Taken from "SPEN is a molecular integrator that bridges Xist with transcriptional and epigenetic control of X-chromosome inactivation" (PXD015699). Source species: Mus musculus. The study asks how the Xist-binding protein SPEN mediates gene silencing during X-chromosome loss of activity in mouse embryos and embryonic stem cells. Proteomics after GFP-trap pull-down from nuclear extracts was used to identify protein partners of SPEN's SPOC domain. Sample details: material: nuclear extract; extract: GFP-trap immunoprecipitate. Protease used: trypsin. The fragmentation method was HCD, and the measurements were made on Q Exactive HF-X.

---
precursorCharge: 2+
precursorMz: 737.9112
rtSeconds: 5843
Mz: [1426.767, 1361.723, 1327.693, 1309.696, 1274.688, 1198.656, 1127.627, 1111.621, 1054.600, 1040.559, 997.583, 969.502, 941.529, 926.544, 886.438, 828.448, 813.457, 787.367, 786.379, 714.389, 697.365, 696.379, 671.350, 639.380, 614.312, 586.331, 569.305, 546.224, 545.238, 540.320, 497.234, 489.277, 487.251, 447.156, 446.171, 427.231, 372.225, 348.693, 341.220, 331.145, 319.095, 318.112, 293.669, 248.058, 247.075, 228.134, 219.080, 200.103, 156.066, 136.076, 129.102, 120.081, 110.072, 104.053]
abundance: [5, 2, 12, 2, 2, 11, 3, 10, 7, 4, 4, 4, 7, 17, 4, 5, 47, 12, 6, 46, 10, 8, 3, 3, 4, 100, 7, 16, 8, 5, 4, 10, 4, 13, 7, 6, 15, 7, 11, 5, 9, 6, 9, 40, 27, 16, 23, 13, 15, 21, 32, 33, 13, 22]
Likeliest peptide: ISFSVLDILDPQK, very likely, 90%
PTMs: none; Molecular formula: C68H111N15O21; Theoretical neutral mass: 1473.8079 Da; Precursor mass error: -0.0 ppm; Share of listed intensity explained: 15%; Cleavages seen: 7 of 12; From protein: NK1 transcription factor-related protein 2 (Nkx1-2, P42580); Precursor neutral mass: 1473.808 Da; Order not fixed by the main ion series: S4-V5, D7-L9, P11-K13
Ions assigned: 120.081 -> imm(F) | 129.102 -> y_1-H2O+ | 372.225 -> y_3+ | 696.379 -> y_6-NH3+ | 941.529 -> y_8+ | 828.448 -> y_7+ | 487.251 -> y_4+ | 1127.627 -> y_10+ | 1274.688 -> y_11+ | 1361.723 -> y_12+